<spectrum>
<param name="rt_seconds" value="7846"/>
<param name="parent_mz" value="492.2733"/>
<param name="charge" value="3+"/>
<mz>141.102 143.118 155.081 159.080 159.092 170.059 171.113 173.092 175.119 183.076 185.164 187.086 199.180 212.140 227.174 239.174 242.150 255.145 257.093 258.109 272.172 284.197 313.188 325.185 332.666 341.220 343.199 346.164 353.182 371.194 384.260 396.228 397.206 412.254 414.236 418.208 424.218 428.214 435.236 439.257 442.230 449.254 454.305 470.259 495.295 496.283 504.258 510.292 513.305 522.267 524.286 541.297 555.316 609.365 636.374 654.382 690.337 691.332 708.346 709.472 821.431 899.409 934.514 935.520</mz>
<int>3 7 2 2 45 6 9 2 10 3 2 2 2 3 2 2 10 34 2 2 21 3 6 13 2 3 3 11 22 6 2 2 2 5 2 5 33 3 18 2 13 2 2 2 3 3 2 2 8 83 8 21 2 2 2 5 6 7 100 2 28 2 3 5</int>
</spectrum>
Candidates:
1. EAGLAVIIWSYPR, 99%
PTMs: none; Elemental formula: C70H107N17O18; Error: +0.0 ppm; Bond coverage: 10 of 12; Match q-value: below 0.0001; From protein: fructose-bisphosphate aldolase (B9G79_07520, A0A1Z3N7L0); Position in protein: 161-173; Protein's organism: Bdellovibrio bacteriovorus; Precursor neutral mass: 1473.798 Da; Order not shown by the fragments: E1-G3
Assignments:
143.118: internal GL-CO
159.092: Imm-W
171.113: internal GL
173.092: a2
175.119: y1
183.076: b2-H2O
199.180: internal II-CO
227.174: internal II
242.150: internal AGL
255.145: y2-NH3
258.109: b3
272.172: y2
284.197: internal LAV
313.188: internal AGLA
341.220: internal GLAV
343.199: a4
346.164: y5-NH3²⁺
353.182: b4-H2O
371.194: b4
414.236: a5
418.208: y3-NH3
424.218: b5-H2O
435.236: y3
442.230: b5
504.258: y4-H2O
513.305: a6
522.267: y4
541.297: b6
636.374: b7-H2O
654.382: b7
690.337: y5-H2O
708.346: y5
821.431: y6
934.514: y7

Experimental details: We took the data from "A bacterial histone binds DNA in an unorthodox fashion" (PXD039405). Peptides were produced with trypsin as the protease. Fragment ions were generated by HCD.